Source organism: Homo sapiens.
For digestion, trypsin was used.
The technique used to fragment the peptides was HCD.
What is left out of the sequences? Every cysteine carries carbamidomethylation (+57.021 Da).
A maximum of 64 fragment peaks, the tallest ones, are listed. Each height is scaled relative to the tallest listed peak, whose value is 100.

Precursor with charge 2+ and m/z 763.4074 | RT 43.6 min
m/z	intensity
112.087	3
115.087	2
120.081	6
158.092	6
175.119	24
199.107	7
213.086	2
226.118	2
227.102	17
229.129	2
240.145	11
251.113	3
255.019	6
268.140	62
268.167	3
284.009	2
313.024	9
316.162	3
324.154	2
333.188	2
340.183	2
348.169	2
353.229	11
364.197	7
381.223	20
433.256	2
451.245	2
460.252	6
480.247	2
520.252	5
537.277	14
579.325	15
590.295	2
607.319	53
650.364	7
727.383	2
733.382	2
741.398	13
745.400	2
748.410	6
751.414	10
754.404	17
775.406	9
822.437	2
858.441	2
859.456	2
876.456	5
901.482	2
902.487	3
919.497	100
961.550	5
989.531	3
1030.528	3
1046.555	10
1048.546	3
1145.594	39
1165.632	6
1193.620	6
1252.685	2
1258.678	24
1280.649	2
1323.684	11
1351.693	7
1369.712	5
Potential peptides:
  [-17.0265]-QRLPEPATLGFSAR (almost certain)
Mods: cyclisation to pyroglutamate on the N-terminus
Molecular formula: C68H108N20O20
Precursor mass error: -3.0 ppm
Matched intensity: 88%
Species: Homo sapiens
Observed mass: 1524.800 Da
Stretches of unproven order: Q1-R2
Ions assigned: 112.087 is immonium R-NH3 | 120.081 is immonium F | 158.092 is y1-NH3 | 175.119 is y1 | 199.107 is internal PE-CO | 227.102 is internal PE | 229.129 is y2-NH3 | 240.145 is a2 | 251.113 is b2-NH3 | 268.140 is b2 | 316.162 is y3-NH3 | 324.154 is internal PEP | 333.188 is y3 | 340.183 is internal LPE | 353.229 is a3 | 364.197 is b3-NH3 | 381.223 is b3 | 451.245 is y9-H2O++ | 460.252 is y9++ | 520.252 is y5-NH3 | 537.277 is y5 | 579.325 is a5 | 590.295 is b5-NH3 | 607.319 is b5 | 650.364 is y6 | 751.414 is y7 | 754.404 is precursor-H2O++ | 775.406 is b7 | 822.437 is y8 | 858.441 is b8-H2O | 876.456 is b8 | 901.482 is y9-H2O | 919.497 is y9 | 961.550 is a9 | 989.531 is b9 | 1030.528 is y10-H2O | 1046.555 is b10 | 1048.546 is y10 | 1145.594 is y11 | 1165.632 is a11 | 1193.620 is b11 | 1258.678 is y12 | 1280.649 is b12 | 1351.693 is b13